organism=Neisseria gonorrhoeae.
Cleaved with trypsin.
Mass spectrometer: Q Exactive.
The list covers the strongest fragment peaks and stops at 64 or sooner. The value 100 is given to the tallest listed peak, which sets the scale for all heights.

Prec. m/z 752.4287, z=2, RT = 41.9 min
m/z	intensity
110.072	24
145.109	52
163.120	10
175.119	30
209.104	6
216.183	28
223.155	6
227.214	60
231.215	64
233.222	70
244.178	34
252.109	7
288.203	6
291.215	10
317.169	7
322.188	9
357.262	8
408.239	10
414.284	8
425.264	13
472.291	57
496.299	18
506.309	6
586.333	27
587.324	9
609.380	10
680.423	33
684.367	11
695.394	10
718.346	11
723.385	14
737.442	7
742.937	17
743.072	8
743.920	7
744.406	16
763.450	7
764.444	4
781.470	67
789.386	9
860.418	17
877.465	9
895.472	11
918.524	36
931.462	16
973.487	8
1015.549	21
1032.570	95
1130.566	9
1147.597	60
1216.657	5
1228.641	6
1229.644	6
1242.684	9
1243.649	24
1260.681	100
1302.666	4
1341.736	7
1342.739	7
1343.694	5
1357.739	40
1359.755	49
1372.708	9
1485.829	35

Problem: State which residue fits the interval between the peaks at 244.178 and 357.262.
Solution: That is a gap of 113.084, so it matches leucine or isoleucine (L/I) (residue mass 113.084).

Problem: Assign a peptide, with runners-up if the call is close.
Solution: [iTRAQ4plex]-VLDNHTALAHIR
Estimated confidence: firm

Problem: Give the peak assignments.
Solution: y11 = 1260.68, y9 = 1032.57, y7 = 781.47, y10 = 1147.60, b3 = 472.29, intact tag = 145.11, y8 = 918.52, b1 = 244.18, y6 = 680.42, y1 = 175.12, a1 = 216.18, b4 = 586.33, immonium H = 110.07, y11-NH3 = 1243.65, y9-NH3 = 1015.55, y4 = 496.30, b5 = 723.39, y3 = 425.26, b7 = 895.47, y5 = 609.38, y3-NH3 = 408.24, a5 = 695.39, b7-H2O = 877.47, int(LAH) = 322.19, y10-NH3 = 1130.57, b2 = 357.26, precursor-NH3++ = 743.92, y7-H2O = 763.45, int(NH) = 252.11, y2 = 288.20, int(AH) = 209.10, b10 = 1216.66, y7-NH3 = 764.44

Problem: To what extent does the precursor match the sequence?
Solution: The m/z calculates to 752.4292, so the error is -0.7 ppm.